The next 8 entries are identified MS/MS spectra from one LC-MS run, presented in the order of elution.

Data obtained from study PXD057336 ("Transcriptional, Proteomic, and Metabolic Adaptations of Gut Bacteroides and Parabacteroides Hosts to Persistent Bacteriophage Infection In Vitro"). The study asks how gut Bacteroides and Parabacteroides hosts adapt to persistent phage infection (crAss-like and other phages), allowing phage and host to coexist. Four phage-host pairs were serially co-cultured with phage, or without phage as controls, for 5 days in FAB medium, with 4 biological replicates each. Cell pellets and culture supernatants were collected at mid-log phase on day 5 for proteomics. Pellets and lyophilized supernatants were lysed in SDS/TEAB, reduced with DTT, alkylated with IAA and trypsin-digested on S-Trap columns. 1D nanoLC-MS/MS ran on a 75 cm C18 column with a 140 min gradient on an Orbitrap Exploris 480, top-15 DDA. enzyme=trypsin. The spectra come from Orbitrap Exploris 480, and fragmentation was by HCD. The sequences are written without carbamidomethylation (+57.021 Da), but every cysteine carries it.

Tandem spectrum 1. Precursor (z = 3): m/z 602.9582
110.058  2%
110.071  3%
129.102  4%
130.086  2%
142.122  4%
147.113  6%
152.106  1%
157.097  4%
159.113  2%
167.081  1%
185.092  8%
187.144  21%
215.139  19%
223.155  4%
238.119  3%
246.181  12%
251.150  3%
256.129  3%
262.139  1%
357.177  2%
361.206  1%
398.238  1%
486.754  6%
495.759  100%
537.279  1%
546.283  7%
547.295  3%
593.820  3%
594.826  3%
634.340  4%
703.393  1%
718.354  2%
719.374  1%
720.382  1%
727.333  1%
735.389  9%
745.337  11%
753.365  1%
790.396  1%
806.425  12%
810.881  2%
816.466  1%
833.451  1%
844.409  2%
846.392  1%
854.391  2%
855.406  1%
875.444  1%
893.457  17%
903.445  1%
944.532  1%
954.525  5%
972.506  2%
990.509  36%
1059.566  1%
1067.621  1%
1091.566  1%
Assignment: VSDAASQWEVKDGSAEK, fairly confident
Calculated mass: 1805.8432 Da
Precursor error: +5.3 ppm
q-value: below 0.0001
Source protein: Lamin tail domain-containing protein (DWX27_04505, A0A415A8L3)
Residues whose order the peaks leave open: A4-E16
Fragment assignments: 147.113 [y1 +K], 753.365 [y14^2+], 810.881 [y15^2+ +D], 854.391 [y16^2+ +S], 129.102 [y1-18], 130.086 [y1-17], 159.113 [a2]
Probably mixed in: ITPSATSSVDVK, 2+, precursor 602.83. Ions: 215.139 [b2], 246.181 [y2], 361.206 [y3], 634.340 [y6], 735.389 [y7], 806.425 [y8], 893.457 [y9], 990.509 [y10]

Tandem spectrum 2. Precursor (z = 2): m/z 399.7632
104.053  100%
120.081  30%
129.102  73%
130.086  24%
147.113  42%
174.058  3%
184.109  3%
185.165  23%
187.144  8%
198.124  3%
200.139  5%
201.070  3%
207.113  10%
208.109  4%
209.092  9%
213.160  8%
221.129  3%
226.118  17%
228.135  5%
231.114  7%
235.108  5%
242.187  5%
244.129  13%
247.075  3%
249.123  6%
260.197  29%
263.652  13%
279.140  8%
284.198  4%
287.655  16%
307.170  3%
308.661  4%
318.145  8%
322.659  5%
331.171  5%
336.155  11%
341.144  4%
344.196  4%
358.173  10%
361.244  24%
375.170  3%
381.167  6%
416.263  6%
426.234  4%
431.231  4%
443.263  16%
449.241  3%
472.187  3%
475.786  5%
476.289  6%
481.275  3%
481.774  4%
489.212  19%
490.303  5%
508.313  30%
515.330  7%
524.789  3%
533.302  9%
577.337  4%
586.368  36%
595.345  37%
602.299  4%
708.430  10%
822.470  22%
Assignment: VIAVLAGR, fairly confident
Calculated mass: 797.5123 Da
Precursor error: -0.6 ppm
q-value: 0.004
Residues whose order the peaks leave open: V1-I2, L5-R8
Fragment assignments: 416.263 [y4], 515.330 [y5 +V], 586.368 [y6 +A], 213.160 [b2 +VI], 284.198 [b3 +A], 185.165 [a2]
Probably mixed in: MDKNISFTLK, 3+, precursor 399.55. Ions: 147.113 [y1], 247.075 [b2], 260.197 [y2], 361.244 [y3], 375.170 [b3], 489.212 [b4], 508.313 [y4], 595.345 [y5], 602.299 [b5], 708.430 [y6], 822.470 [y7]

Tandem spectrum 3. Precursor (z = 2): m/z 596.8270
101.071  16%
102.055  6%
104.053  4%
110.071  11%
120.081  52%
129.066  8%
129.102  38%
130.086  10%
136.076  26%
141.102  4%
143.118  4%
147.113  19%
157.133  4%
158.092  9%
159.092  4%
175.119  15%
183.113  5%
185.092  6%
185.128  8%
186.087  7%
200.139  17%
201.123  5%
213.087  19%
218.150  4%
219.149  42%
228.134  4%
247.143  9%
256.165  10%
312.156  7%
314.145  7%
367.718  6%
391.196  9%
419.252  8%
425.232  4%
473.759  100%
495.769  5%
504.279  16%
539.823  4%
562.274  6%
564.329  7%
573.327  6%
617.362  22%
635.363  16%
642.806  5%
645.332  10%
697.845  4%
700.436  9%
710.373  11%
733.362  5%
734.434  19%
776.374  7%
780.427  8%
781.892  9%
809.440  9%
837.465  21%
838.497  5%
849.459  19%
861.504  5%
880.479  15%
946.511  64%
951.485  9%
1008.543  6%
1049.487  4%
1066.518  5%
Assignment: FVPDVANFKR, confident
Calculated mass: 1191.6400 Da
Precursor error: -0.5 ppm
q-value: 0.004
Residues whose order the peaks leave open: F1-V2, N7-K9
Fragment assignments: 175.119 [y1 +R], 564.329 [y4 +NFK], 635.363 [y5 +A], 734.434 [y6 +V], 367.718 [y6^2+], 849.459 [y7 +D], 425.232 [y7^2+], 946.511 [y8 +P], 473.759 [y8^2+], 247.143 [b2 +FV], 158.092 [y1-17], 219.149 [a2], 185.092 [int. PD-28], 186.087 [int. AN], 213.087 [int. PD], 312.156 [int. VPD], 120.081 [imm F]
Probably mixed in: GADNGYLLTDR, 2+, precursor 597.79. Ions: 129.066 [b2], 391.196 [y3], 504.279 [y4], 617.362 [y5], 780.427 [y6], 951.485 [y8], 1066.518 [y9]

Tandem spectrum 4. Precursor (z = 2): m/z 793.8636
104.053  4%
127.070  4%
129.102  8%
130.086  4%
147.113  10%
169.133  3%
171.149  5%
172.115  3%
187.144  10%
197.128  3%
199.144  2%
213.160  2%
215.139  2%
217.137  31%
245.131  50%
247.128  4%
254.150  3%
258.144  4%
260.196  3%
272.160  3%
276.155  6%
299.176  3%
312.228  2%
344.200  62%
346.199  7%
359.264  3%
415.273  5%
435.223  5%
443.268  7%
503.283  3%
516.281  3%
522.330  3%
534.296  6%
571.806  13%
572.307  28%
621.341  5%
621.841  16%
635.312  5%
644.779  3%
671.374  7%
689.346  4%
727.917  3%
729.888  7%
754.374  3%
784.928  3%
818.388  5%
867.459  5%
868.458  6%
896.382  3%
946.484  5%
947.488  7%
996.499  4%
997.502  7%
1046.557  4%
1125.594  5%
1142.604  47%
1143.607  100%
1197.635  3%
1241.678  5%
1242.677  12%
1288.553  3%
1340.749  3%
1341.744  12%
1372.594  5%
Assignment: TIGSANFCTPYNNK, fairly confident
Calculated mass: 1585.7195 Da
Precursor error: -4.3 ppm
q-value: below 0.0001
Residues whose order the peaks leave open: T1-I2, S4-T9, P10-N13
Fragment assignments: 147.113 [y1 +K], 635.312 [y5], 1372.594 [y12], 215.139 [b2 +TI], 272.160 [b3 +G], 129.102 [y1-18], 130.086 [y1-17], 197.128 [b2-18], 254.150 [b3-18], 187.144 [a2]
Probably mixed in: MIVVPVKEGENIEK, 2+, precursor 792.94. Ions: 245.131 [b2], 276.155 [y2], 344.200 [b3], 443.268 [b4], 503.283 [y4], 689.346 [y6], 818.388 [y7], 946.484 [y8], 1142.604 [y10], 1241.678 [y11], 1340.749 [y12]

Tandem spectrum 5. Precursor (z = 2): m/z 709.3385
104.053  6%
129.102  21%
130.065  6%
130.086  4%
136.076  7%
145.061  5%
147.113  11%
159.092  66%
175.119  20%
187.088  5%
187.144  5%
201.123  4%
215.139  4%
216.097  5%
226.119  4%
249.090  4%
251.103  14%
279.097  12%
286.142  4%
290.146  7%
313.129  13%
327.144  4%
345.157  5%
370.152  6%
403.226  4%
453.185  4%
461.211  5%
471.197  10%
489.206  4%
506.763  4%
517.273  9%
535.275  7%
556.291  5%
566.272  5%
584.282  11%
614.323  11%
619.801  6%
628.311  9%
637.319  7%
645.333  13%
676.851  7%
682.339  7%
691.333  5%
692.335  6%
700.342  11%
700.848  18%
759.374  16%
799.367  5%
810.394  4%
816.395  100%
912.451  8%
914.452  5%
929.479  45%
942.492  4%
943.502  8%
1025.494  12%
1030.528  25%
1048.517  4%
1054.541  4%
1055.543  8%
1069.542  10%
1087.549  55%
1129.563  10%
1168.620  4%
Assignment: GSWGTLGNQNLDR, fairly confident
Calculated mass: 1416.6746 Da
Precursor error: -8.6 ppm
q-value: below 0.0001
Residues whose order the peaks leave open: G1-S2
Fragment assignments: 175.119 [y1 +R], 290.146 [y2 +D], 403.226 [y3 +L], 517.273 [y4 +N], 645.333 [y5 +Q], 759.374 [y6 +N], 816.395 [y7 +G], 929.479 [y8 +L], 1030.528 [y9 +T], 1087.549 [y10 +G], 637.319 [y11^2+ +W], 145.061 [b2 +GS], 489.206 [b5 +WGT], 628.311 [y5-17], 799.367 [y7-17], 912.451 [y8-17], 506.763 [y9-18^2+], 1069.542 [y10-18], 535.275 [y10-18^2+], 313.129 [b3-18], 370.152 [b4-18], 471.197 [b5-18], 584.282 [b6-18], 461.211 [a5], 700.342 [precursor-18^2+], 187.144 [int. TL-28], 215.139 [int. TL], 327.144 [int. WGT-18], 345.157 [int. WGT], 159.092 [imm W], 700.848 [precursor-18^2+ iso1]

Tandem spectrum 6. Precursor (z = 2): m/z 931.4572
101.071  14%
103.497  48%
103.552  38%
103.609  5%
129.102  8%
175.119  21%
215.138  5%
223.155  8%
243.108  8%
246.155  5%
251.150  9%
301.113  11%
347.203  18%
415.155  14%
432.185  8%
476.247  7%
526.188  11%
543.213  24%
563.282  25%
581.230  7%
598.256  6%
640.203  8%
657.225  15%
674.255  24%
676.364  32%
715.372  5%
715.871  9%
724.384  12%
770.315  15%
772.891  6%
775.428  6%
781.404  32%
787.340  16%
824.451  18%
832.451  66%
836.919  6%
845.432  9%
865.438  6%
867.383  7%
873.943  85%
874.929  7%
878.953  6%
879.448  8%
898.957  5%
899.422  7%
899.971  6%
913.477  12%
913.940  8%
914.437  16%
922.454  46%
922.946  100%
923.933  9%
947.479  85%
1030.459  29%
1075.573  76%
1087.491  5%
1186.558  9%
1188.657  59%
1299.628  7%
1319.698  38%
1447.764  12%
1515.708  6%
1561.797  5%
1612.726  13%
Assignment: DGQNQMLKDGVLSETAR, confident
Calculated mass: 1860.9000 Da
Precursor error: -0.1 ppm
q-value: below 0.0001
Residues whose order the peaks leave open: none
Fragment assignments: 175.119 [y1 +R], 246.155 [y2 +A], 347.203 [y3 +T], 476.247 [y4 +E], 563.282 [y5 +S], 676.364 [y6 +L], 775.428 [y7 +V], 832.451 [y8 +G], 947.479 [y9 +D], 1075.573 [y10 +K], 1188.657 [y11 +L], 1319.698 [y12 +M], 1447.764 [y13 +Q], 724.384 [y13^2+], 1561.797 [y14 +N], 781.404 [y14^2+], 845.432 [y15^2+ +Q], 873.943 [y16^2+ +G], 301.113 [b3 +DGQ], 415.155 [b4 +N], 543.213 [b5 +Q], 674.255 [b6 +M], 787.340 [b7 +L], 1030.459 [b9 +KD], 1087.491 [b10 +G], 1186.558 [b11 +V], 1299.628 [b12 +L], 1515.708 [b14 +SE], 715.372 [y13-18^2+], 715.871 [y13-17^2+], 772.891 [y14-17^2+], 836.919 [y15-17^2+], 865.438 [y16-17^2+], 526.188 [b5-17], 657.225 [b6-17], 770.315 [b7-17], 922.454 [precursor-18^2+], 922.946 [precursor-17^2+], 243.108 [int. QN], 101.071 [imm Q]

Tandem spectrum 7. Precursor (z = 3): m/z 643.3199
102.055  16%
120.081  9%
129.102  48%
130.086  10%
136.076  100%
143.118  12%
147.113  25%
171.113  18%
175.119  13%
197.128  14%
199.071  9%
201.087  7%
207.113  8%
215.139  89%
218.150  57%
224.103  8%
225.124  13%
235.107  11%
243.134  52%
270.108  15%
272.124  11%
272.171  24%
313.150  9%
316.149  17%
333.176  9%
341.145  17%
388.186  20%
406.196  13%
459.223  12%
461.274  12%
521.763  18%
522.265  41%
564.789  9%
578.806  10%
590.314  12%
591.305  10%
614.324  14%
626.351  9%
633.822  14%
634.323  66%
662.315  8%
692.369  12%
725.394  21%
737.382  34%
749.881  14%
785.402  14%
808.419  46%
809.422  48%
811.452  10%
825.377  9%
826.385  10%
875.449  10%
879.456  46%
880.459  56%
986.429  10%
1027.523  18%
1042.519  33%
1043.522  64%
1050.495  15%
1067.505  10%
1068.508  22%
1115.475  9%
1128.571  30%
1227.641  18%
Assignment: ESAAADGVVTSEYITMKR, fairly confident
Calculated mass: 1926.9357 Da
Precursor error: +1.1 ppm
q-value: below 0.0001
Residues whose order the peaks leave open: E1-A4, G7-V8, S11-E12, Y13-K17
Fragment assignments: 175.119 [y1 +R], 811.452 [y6], 1027.523 [y8 +SE], 1128.571 [y9 +T], 564.789 [y9^2+], 1227.641 [y10 +V], 614.324 [y10^2+], 692.369 [y12^2+ +GV], 749.881 [y13^2+ +D], 785.402 [y14^2+ +A], 199.071 [b2-18], 270.108 [b3-18], 341.145 [b4-18], 102.055 [a1], 272.124 [int. DGV], 388.186 [int. EYI-18], 406.196 [int. EYI], 136.076 [imm Y]

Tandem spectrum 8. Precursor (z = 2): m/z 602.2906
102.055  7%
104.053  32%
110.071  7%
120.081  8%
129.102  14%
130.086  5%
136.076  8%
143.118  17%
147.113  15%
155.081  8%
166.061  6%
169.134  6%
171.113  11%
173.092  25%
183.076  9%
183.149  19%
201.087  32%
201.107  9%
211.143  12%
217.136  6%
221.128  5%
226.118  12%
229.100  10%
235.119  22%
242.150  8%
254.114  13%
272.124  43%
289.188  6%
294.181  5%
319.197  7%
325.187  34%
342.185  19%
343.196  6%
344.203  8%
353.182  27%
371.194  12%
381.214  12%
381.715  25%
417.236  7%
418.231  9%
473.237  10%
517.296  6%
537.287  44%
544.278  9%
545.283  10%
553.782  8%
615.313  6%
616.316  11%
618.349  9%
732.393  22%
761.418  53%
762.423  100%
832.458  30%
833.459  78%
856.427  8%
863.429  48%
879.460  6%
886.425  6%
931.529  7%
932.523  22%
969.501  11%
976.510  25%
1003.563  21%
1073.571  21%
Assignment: IGM[+15.9949]FTFDTQK, fairly confident
Calculated mass: 1202.5642 Da
Precursor error: +2.1 ppm
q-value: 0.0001
Residues whose order the peaks leave open: I1-G2, F4-Q9
Fragment assignments: 147.113 [y1 +K], 886.425 [y7], 171.113 [b2 +IG], 129.102 [y1-18], 130.086 [y1-17], 473.237 [y4-18], 143.118 [a2], 104.053 [imm M], 120.081 [imm F]
Probably mixed in: EAAVAPFVEAAK, 2+, precursor 601.82. Ions: 201.087 [b2], 272.124 [b3], 289.188 [y3], 371.194 [b4], 418.231 [y4], 517.296 [y5], 761.418 [y7], 832.458 [y8], 931.529 [y9]